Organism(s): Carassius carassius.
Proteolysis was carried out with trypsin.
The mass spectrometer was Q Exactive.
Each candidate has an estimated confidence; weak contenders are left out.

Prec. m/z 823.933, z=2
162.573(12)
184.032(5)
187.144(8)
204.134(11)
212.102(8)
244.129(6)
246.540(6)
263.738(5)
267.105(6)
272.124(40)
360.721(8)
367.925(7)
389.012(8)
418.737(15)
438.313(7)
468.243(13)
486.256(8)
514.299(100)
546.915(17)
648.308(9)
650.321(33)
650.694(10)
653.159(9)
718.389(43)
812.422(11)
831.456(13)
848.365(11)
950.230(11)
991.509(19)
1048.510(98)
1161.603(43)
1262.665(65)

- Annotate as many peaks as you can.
  y2+ = 204.134; internal PN = 212.102; a3+ = 244.129; b3+ = 272.124; b5-H2O+ = 468.243; b5+ = 486.256; y5+ = 514.299; y7+ = 718.389; y8+ = 831.456; y9+ = 991.509; y10+ = 1048.510; y11+ = 1161.603; y12+ = 1262.665

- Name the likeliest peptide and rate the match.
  {"DGVLTLGC[Carbamidomethyl]IGFPNVGK": "almost certain, 99%"}